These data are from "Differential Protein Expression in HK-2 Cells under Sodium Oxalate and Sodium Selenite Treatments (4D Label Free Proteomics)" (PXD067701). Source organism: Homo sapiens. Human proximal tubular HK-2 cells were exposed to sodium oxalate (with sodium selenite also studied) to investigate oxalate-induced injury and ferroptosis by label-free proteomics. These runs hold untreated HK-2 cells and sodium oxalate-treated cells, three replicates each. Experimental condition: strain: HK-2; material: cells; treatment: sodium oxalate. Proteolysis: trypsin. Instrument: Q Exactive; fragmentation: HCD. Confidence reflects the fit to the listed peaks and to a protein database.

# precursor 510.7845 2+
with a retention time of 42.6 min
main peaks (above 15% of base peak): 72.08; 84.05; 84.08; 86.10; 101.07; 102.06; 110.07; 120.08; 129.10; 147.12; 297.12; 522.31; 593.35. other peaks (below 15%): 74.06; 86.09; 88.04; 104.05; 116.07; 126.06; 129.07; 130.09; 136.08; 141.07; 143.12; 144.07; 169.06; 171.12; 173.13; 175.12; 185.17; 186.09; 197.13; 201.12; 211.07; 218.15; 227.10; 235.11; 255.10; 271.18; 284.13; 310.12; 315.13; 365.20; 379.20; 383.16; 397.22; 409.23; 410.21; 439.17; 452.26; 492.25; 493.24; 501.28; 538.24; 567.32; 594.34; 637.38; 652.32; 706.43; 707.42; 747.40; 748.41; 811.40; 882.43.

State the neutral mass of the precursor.
1019.554 Da = 2 × (m/z − 1.00728).

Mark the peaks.
84.05: Imm-E-H2O
86.10: Imm-L/I
101.07: Imm-Q
102.06: a1
120.08: Imm-F
169.06: b2-H2O
175.12: y1
297.12: b3-H2O
315.13: b3
409.23: y3
410.21: b4-H2O
522.31: y4
593.35: y5
594.34: b6-H2O
706.43: y6

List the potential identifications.
EGQLALSFR (near certain, 99%)

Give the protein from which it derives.
ATP-binding cassette sub-family D member 1 (ABCD1, P33897), residues 155 to 163.

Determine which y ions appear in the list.
y1, y3, y4, y5 and y6.

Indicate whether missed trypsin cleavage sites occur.
None were missed.

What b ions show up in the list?
b3.